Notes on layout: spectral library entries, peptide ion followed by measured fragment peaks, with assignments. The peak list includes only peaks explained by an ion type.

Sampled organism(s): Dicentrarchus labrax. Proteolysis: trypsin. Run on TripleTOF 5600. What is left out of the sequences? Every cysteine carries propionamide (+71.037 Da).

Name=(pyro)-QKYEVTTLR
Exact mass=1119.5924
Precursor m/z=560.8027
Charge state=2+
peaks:
136.077=1 immonium Y,
175.117=1 y1,
222.127=4 b2-18,
240.137=13 b2,
288.202=1 y2,
293.114=3 internal YE,
375.208=3 a3,
385.188=9 b3-18,
389.250=6 y3,
392.180=1 internal YEV,
403.197=9 b3,
472.293=3 y4-18,
473.278=3 y4-17,
490.299=28 y4,
504.245=2 a4,
514.230=1 b4-18,
532.239=9 b4,
551.802=3 prec-18^2,
552.285=1 prec-17^2,
571.356=2 y5-18,
589.368=27 y5,
631.306=6 b5,
700.398=4 y6-18,
701.372=1 y6-17,
714.335=2 b6-18,
718.406=28 y6,
732.349=2 b6,
863.464=1 y7-18,
881.477=31 y7,
1120.598=100 prec
Estimated confidence: confident, 99%

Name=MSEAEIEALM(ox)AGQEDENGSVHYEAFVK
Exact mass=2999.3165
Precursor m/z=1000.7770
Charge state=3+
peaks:
104.056=17 immonium M,
219.080=17 b2,
246.179=21 y2,
288.120=34 internal SEA,
314.168=41 internal AEI,
330.114=60 b3-18,
348.120=31 b3,
417.163=31 internal SEAE,
419.160=67 b4,
464.286=29 y4,
530.193=38 b5-18,
548.197=75 b5,
643.278=28 b6-18,
661.295=65 b6,
756.394=57 y6,
790.335=48 b7,
861.372=31 b8,
893.448=60 y7,
1079.547=24 y9,
1121.475=29 b10,
1136.572=30 y10,
1192.519=22 b11,
1250.594=38 y11,
1494.663=28 y13,
1808.798=50 y16,
1879.840=62 y17,
2026.871=83 y18,
2139.979=64 y19,
2211.003=58 y20,
2340.063=100 y21,
2453.156=70 y22,
2582.175=44 y23,
2653.203=28 y24,
3000.326=31 prec
Estimated confidence: confident, 99%

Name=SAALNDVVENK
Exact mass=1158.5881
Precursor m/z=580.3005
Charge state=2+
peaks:
131.080=8 a2,
159.074=11 b2,
215.100=5 internal DV,
230.111=57 b3,
261.153=19 y2,
372.190=19 y3-18,
390.197=16 y3,
428.209=11 internal NDVV,
489.270=38 y4,
588.328=11 y5,
653.323=8 b7-18,
703.362=16 y6,
753.386=11 b8-17,
770.400=7 b8,
800.369=5 y7-17,
817.398=100 y7,
899.455=8 b9,
930.490=27 y8,
1001.515=46 y9
Estimated confidence: confident, 99%

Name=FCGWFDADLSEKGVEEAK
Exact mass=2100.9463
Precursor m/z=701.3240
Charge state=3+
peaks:
120.081=23 immonium F,
129.103=7 y1-18,
159.093=3 immonium W,
294.125=23 a2,
322.124=33 b2,
379.145=8 b3,
565.229=7 b4,
614.325=7 y6-18,
632.328=11 y6,
652.300=11 y17^3,
695.847=12 y13^2,
769.367=18 y14^2,
890.925=100 y16^2,
976.513=16 y9,
977.941=11 y17^2,
1089.587=10 y10,
1204.618=7 y11,
1390.651=10 y13
Estimated confidence: confident, 99%